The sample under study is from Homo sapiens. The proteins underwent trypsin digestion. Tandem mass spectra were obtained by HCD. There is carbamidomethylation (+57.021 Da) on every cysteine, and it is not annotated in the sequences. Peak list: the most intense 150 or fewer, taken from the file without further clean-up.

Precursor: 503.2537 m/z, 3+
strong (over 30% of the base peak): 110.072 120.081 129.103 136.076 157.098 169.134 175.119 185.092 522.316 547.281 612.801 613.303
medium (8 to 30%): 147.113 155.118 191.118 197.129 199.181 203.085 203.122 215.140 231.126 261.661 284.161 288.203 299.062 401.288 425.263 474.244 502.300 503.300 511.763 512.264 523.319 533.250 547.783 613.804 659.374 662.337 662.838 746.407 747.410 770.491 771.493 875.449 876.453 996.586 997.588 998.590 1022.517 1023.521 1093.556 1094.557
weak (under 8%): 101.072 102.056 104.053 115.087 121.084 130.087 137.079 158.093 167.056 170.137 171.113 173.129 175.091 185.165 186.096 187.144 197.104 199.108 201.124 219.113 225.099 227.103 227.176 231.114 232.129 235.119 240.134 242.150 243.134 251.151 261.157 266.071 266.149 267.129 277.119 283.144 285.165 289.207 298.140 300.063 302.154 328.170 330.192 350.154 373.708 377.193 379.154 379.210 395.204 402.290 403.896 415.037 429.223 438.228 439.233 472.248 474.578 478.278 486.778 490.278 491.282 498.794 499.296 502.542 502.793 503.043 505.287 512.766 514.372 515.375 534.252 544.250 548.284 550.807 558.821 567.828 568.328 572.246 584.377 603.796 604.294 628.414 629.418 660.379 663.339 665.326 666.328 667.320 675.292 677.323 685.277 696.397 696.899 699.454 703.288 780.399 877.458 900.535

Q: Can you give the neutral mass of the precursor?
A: 1506.739 Da, calculated as (m/z − 1.00728) × 3.

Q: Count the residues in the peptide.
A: Residues: 13.

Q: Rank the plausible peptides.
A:
- SPVMAFESHPHLR (confidence 0.99)

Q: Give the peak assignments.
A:
ion	m/z
y1	175.12
y2	288.20
y3	425.26
y4	522.32
y4++	261.66
y5	659.37
y5++	330.19
y6	746.41
y6++	373.71
y7	875.45
y7++	438.23
y8	1022.52
y8++	511.76
y9	1093.56
y9++	547.28
y10++	612.80
y11++	662.34
y12+++	474.24
b2	185.09
b3	284.16
b12++	667.32
y1-NH3	158.09
y4-NH3	505.29
y7-H2O++	429.22
y10-H2O++	603.80
y10-NH3++	604.29
b3-H2O	266.15
b10-H2O++	533.25
a2	157.10
internal PV-CO	169.13
internal MA-CO	175.09
internal AF-CO	191.12
internal SH-CO	197.10
internal PV	197.13
internal MA	203.09
internal VM-CO	203.12
internal AF	219.11
internal SH	225.10
internal VM	231.11
internal HP	235.12
internal HL	251.15
internal FE	277.12
internal VMA	302.15
internal PVM	328.17
internal MAF	350.15
imm E	102.06
imm M	104.05
imm H	110.07
imm F	120.08
imm F 13C	121.08
internal PV-CO 13C	170.14
b2 13C	186.10
b3 13C	285.17
y2 13C	289.21
y12+++ 13C	474.58
y8++ 13C	512.26
y8++ 13C2	512.77
y4 13C	523.32
y9++ 13C	547.78
y9++ 13C2	548.28
y10++ 13C	613.30
y10++ 13C2	613.80
y5 13C	660.38
y11++ 13C	662.84
y11++ 13C2	663.34
y6 13C	747.41
y8 13C	1023.52
y9 13C	1094.56
Likely co-fragmented peptide: IEKHPEAANLLLR (3+, m/z 501.96): b2 243.13, y3 401.29, y4 514.37, y5 628.41, y6 699.45, y7 770.49, b8 876.45, y9 996.59